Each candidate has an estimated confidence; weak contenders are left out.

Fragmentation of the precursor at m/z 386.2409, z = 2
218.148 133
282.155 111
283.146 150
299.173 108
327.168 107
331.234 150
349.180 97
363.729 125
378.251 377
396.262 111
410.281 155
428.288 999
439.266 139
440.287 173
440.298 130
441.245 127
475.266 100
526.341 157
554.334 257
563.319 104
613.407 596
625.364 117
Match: GTK[Carbamidomethyl]PLAK
Certainty: leaning, 80%
Competing matches: [Carbamidomethyl]-GTKPLAK, doubtful, 10%
Source protein: Uncharacterized protein (A0A6M4B9T0) | Observed mass: 770.467 Da
Assigned peaks for the first candidate: y2 = 218.148; b3-NH3 = 327.168; y3 = 331.234; int. K[Carbamidomethyl]PL = 396.262; y4 = 428.288; b4 = 441.245; b5 = 554.334; y5 = 613.407; b6 = 625.364

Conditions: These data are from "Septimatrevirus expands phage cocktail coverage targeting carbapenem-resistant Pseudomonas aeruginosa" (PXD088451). The sample was digested using trypsin. Run on timsTOF HT.